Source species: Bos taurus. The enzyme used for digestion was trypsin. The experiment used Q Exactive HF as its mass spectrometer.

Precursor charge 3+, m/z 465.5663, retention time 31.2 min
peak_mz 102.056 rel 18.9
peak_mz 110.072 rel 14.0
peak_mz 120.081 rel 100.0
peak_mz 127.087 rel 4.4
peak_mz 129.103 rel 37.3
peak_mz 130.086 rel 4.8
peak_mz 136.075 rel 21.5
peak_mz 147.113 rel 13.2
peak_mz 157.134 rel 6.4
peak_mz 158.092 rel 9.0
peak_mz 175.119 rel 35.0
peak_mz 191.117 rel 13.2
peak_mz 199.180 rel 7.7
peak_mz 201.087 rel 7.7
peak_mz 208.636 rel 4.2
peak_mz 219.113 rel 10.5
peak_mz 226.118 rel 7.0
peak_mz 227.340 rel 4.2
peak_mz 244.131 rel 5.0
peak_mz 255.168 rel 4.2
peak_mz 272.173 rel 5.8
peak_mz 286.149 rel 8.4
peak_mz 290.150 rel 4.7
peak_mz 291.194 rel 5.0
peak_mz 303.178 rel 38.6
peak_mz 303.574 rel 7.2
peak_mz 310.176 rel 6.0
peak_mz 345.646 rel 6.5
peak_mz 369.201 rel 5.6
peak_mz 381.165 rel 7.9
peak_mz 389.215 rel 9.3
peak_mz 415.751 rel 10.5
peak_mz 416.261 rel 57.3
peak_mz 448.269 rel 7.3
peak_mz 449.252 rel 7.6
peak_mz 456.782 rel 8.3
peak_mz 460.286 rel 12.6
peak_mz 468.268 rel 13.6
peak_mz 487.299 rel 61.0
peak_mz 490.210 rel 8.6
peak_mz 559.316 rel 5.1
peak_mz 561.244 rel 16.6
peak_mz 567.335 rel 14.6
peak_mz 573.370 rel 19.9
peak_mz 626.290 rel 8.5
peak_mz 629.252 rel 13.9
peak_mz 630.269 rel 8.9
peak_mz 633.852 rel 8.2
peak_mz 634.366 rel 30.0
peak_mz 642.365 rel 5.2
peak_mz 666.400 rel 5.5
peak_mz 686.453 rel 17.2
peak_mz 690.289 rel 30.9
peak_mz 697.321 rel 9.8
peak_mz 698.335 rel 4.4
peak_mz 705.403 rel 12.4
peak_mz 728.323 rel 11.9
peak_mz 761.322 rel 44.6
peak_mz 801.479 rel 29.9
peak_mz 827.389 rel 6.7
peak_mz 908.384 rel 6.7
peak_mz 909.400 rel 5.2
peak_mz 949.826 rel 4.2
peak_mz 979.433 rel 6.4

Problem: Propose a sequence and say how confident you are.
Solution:
* M[Oxidation]RGEAEAFAIGAR [near certain]

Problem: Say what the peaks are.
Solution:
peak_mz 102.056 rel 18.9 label imm(E)
peak_mz 110.072 rel 14.0 label ?
peak_mz 120.081 rel 100.0 label imm(F)
peak_mz 127.087 rel 4.4 label ?
peak_mz 129.103 rel 37.3 label ?
peak_mz 130.086 rel 4.8 label ?
peak_mz 136.075 rel 21.5 label ?
peak_mz 147.113 rel 13.2 label ?
peak_mz 157.134 rel 6.4 label ?
peak_mz 158.092 rel 9.0 label y1-NH3
peak_mz 175.119 rel 35.0 label y1
peak_mz 191.117 rel 13.2 label int(AF-CO)
peak_mz 199.180 rel 7.7 label ?
peak_mz 201.087 rel 7.7 label int(EA)
peak_mz 208.636 rel 4.2 label y4(2+)
peak_mz 219.113 rel 10.5 label int(AF)
peak_mz 226.118 rel 7.0 label ?
peak_mz 227.340 rel 4.2 label ?
peak_mz 244.131 rel 5.0 label ?
peak_mz 255.168 rel 4.2 label ?
peak_mz 272.173 rel 5.8 label ?
peak_mz 286.149 rel 8.4 label y3-NH3
peak_mz 290.150 rel 4.7 label int(AFA)
peak_mz 291.194 rel 5.0 label ?
peak_mz 303.178 rel 38.6 label y3
peak_mz 303.574 rel 7.2 label ?
peak_mz 310.176 rel 6.0 label ?
peak_mz 345.646 rel 6.5 label b6(2+)
peak_mz 369.201 rel 5.6 label ?
peak_mz 381.165 rel 7.9 label b7(2+)
peak_mz 389.215 rel 9.3 label int(FAIG)
peak_mz 415.751 rel 10.5 label ?
peak_mz 416.261 rel 57.3 label y4
peak_mz 448.269 rel 7.3 label ?
peak_mz 449.252 rel 7.6 label ?
peak_mz 456.782 rel 8.3 label ?
peak_mz 460.286 rel 12.6 label ?
peak_mz 468.268 rel 13.6 label ?
peak_mz 487.299 rel 61.0 label y5
peak_mz 490.210 rel 8.6 label b4
peak_mz 559.316 rel 5.1 label ?
peak_mz 561.244 rel 16.6 label b5
peak_mz 567.335 rel 14.6 label ?
peak_mz 573.370 rel 19.9 label ?
peak_mz 626.290 rel 8.5 label b6-CH4SO
peak_mz 629.252 rel 13.9 label ?
peak_mz 630.269 rel 8.9 label ?
peak_mz 633.852 rel 8.2 label ?
peak_mz 634.366 rel 30.0 label y6
peak_mz 642.365 rel 5.2 label ?
peak_mz 666.400 rel 5.5 label ?
peak_mz 686.453 rel 17.2 label ?
peak_mz 690.289 rel 30.9 label b6
peak_mz 697.321 rel 9.8 label b7-CH4SO
peak_mz 698.335 rel 4.4 label ?
peak_mz 705.403 rel 12.4 label y7
peak_mz 728.323 rel 11.9 label ?
peak_mz 761.322 rel 44.6 label b7
peak_mz 801.479 rel 29.9 label ?
peak_mz 827.389 rel 6.7 label ?
peak_mz 908.384 rel 6.7 label b8
peak_mz 909.400 rel 5.2 label ?
peak_mz 949.826 rel 4.2 label ?
peak_mz 979.433 rel 6.4 label b9

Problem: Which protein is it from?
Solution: Flotillin-1 (FLOT1, Q08DN8), residues 318 to 330.

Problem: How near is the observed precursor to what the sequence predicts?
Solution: From the calculated m/z, 465.5664, an error of -0.1 ppm follows.